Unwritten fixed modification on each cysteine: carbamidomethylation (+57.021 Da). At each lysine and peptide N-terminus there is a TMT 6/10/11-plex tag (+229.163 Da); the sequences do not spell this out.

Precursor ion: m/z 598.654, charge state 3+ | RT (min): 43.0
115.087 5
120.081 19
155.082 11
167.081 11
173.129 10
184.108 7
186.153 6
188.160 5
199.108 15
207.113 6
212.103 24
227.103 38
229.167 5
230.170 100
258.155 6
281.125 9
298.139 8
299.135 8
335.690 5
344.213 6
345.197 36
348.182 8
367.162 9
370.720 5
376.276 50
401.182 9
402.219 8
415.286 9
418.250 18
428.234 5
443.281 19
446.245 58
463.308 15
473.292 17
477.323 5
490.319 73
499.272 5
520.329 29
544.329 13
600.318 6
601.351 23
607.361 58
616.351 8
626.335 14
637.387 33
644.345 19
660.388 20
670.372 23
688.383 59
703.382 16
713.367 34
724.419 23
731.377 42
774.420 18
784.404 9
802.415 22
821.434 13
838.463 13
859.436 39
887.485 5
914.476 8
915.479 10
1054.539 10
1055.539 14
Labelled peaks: 120.081 F immonium, 155.082 internal GP, 184.108 internal PN-CO, 199.108 internal TP, 212.103 internal PN, 230.170 whole tag, 281.125 internal PNS-H2O, 299.135 internal PNS, 345.197 b1, 376.276 y1, 418.250 a2, 428.234 b2-H2O, 446.245 b2, 473.292 y2-NH3, 490.319 y2, 616.351 a4, 626.335 y10(2+), 637.387 y3, 644.345 b4, 703.382 a5, 713.367 b5-H2O, 724.419 y4, 731.377 b5, 774.420 a6, 784.404 b6-H2O, 802.415 b6, 821.434 y5-NH3, 838.463 y5, 859.436 b7
Proposed sequence: DTPTSAGPNSFNK (secure, 99%)
PTMs: only the fixed ones
Formula: C72[13C]8H126N18[15N]2O26
Calculated monoisotopic mass: 1792.9361 Da
Intensity explained: 61%
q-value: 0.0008
Protein: PEST proteolytic signal-containing nuclear protein (PCNP, Q8WW12)
Residues the ladder does not order: none
Probably mixed in: GGVTGSPEASISGSK (3+, m/z 598.00): 344.213 b2, 443.281 b3, 463.308 y2, 520.329 y3, 544.329 b4, 601.351 b5, 607.361 y4, 688.383 b6, 914.476 b8

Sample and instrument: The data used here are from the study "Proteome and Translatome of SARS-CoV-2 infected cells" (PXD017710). Organism: Homo sapiens. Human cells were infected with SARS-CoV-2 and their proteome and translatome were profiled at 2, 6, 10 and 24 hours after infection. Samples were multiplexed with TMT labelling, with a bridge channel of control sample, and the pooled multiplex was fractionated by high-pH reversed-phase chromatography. The enzyme used for digestion was trypsin. Setup: Q Exactive HF, HCD.